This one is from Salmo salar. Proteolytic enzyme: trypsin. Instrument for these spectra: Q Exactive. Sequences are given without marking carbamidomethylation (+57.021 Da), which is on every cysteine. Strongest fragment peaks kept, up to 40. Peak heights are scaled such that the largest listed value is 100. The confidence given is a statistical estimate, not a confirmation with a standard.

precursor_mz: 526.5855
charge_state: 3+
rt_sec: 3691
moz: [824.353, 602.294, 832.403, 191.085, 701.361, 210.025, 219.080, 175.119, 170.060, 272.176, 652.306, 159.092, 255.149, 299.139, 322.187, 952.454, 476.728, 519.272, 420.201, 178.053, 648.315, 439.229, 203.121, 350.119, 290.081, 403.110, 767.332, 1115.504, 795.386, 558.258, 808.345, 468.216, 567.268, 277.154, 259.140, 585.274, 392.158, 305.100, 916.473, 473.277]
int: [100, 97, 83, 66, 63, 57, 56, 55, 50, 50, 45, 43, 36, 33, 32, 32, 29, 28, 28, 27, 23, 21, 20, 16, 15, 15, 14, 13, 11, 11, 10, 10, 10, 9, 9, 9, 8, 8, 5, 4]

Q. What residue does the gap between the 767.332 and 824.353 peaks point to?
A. The match is glycine (G): gap 57.021, residue mass 57.021.

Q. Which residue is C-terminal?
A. Arginine, symbol R.

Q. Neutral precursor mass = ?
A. 1576.735 Da, i.e. (m/z − 1.00728) × 3.

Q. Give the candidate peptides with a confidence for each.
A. {"WIYYKGDSNEFR": "99%"}

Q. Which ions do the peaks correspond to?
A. [(159.092, "Imm-W"), (175.119, "y(1)"), (272.176, "a(2)"), (322.187, "y(2)"), (468.216, "y(8)-17^2"), (476.728, "y(8)^2"), (558.258, "y(9)^2"), (652.306, "y(5)"), (767.332, "y(6)"), (824.353, "y(7)"), (952.454, "y(8)"), (1115.504, "y(9)")]
Probably mixed in: SMMVYYTR (2+), giving b(2) 219.080, b(3) 350.119, y(3) 439.229, y(4) 602.294, y(5) 701.361, y(6) 832.403